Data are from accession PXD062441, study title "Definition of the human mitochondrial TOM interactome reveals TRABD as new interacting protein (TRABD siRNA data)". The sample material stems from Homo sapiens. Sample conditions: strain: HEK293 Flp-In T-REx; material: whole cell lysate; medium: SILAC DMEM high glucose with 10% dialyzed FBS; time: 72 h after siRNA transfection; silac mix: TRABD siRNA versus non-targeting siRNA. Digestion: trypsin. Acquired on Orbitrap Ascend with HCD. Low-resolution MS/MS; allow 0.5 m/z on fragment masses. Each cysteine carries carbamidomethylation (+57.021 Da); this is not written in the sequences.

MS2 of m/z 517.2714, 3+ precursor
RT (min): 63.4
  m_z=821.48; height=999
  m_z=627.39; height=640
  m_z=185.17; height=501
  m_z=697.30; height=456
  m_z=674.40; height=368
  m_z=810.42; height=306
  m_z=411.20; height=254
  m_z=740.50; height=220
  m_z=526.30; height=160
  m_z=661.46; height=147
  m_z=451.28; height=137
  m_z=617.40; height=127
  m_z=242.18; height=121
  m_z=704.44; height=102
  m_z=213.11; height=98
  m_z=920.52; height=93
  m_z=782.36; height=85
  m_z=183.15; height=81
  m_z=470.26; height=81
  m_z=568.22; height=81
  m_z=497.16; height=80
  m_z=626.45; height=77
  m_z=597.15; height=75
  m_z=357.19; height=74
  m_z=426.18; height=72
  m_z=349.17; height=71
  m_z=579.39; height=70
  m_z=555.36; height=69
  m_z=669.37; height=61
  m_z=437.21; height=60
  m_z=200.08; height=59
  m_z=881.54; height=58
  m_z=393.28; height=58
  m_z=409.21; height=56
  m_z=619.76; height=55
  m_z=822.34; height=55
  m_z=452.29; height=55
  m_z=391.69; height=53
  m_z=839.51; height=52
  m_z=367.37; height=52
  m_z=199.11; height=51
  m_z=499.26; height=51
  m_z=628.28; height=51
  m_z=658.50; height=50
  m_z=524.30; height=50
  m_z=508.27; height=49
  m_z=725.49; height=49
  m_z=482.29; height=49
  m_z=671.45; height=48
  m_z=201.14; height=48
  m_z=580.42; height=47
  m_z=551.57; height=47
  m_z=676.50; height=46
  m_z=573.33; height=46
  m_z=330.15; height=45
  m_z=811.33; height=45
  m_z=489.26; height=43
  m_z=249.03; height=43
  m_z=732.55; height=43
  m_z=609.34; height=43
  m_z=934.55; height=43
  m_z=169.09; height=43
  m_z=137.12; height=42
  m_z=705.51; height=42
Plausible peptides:
* CQHAAEIITDLLR[Label:13C(6)15N(4)] (secure, 99%)
Modified residues: a heavy SILAC label on R13
Molecular formula: C59[13C]6H110N16[15N]4O21S
Monoisotopic mass: 1548.7958 Da
Error: -2.2 ppm
Matched intensity: 47%
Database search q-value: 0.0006
Protein match: Far upstream element-binding protein 1 (FUBP1, Q96AE4)
Neutral mass: 1548.792 Da
What each peak is: {"185.17": "y1", "349.17": "b6^2", "393.28": "y3-18", "411.20": "y3", "426.18": "b3", "497.16": "b4", "526.30": "y4", "568.22": "b5", "609.34": "y5-18", "627.39": "y5", "628.28": "y5+i", "674.40": "b12-18^2", "697.30": "b6", "740.50": "y6", "782.36": "a7", "810.42": "b7", "811.33": "b7+i"}